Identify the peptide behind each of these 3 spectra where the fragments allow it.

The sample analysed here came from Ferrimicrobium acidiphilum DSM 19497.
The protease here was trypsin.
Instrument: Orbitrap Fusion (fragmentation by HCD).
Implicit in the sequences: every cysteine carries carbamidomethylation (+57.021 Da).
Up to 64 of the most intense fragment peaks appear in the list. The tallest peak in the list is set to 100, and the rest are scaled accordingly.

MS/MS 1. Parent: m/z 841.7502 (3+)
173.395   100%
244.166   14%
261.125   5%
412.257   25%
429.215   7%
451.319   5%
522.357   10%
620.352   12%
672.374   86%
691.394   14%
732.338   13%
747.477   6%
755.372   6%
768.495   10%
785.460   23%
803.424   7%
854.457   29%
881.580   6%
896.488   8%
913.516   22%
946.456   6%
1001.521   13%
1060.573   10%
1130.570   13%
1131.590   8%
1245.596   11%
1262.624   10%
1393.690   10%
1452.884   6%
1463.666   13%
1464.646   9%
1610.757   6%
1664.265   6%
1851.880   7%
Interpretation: VAQHAIAYFEDW[Dioxidation]FQIPYPAPK
Match confidence: fairly high
Molecular formula: C122H167N27O32
Calculated mass: 2522.2270 Da
Intensity explained: 61%
Bonds covered: 12 of 20
Identified fragments:
y6 672.374
b8 854.457
y4 412.257
y7 785.460
y8 913.516
b7 691.394
y2 244.166
b9 1001.521
b10 1130.570
b12 1463.666
b12^2 732.338
b6 620.352
b11 1245.596
y11 1393.690
y8-NH3 896.488
b15 1851.880
internal PYPA 429.215
internal PY 261.125

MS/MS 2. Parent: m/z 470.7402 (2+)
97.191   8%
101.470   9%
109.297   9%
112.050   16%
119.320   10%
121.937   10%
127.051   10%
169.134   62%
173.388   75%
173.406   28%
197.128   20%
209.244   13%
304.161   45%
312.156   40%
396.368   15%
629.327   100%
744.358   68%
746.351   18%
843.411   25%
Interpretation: PVDPLDER
Match confidence: high
Molecular formula: C40H65N11O15
Calculated mass: 939.4662 Da
Intensity explained: 58%
Bonds covered: 3 of 7
Cleavage: one end was not made by the enzyme
Identified fragments:
y5 629.327
y6 744.358
a2 169.134
y2 304.161
b3 312.156
b2 197.128

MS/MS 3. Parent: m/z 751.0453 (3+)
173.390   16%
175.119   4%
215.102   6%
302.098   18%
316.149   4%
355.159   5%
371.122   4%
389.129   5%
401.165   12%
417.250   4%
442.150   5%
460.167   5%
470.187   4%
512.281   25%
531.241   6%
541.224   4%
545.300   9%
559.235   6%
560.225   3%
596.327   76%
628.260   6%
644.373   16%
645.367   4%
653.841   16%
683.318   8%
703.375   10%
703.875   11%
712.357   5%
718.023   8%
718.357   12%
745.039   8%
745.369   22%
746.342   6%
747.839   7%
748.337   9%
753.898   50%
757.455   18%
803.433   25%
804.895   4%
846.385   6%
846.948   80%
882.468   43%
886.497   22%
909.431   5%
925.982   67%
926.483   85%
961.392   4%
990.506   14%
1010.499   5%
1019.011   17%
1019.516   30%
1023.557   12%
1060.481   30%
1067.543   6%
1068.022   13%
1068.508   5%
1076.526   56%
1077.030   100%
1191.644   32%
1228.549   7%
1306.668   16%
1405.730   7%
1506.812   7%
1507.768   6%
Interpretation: VN[Deamidated]GESASVTVDPAHEIVQIQ[Deamidated]R
Match confidence: medium
Runners-up: VN[Deamidated]GESASVTVDPAHEIVQ[Deamidated]IQR (very low)
The fragments leave the site open.
Identified fragments under the best match:
y20^2 M+1 1077.030
y17^2 M+1 926.483
y15^2 846.948
y10^2 596.327
y17^2 925.982
y20^2 1076.526
y13^2 753.898
y16^2 882.468
y10 1191.644
y19^2 M+1 1019.516
b11 1060.481
y14^2 803.433
y8^2 512.281
precursor-NH3^3 745.369
y7 886.497
y6 757.455
internal N[Deamidated]GE 302.098
y19^2 1019.011
y5 644.373
y11 1306.668
y11^2 653.841
y18^2 990.506
y20-NH3^2 1068.022
y8 1023.557
y20^3 M+1 718.357
b4 401.165
y12^2 M+1 703.875
y12^2 703.375
b15^2 M+1 748.337
y4 545.300
b14^2 683.318
y20^3 718.023
precursor-H2O^3 745.039
y12 1405.730
b15^2 747.839
b7-H2O 628.260
b6 559.235
b2 215.102
a6 531.241
b9 846.385
internal N[Deamidated]GES 389.129
b18-NH3^2 909.431
y19-NH3^2 1010.499
b6-H2O 541.224
b5-H2O 470.187
y1 175.119
internal TVD 316.149
y3 417.250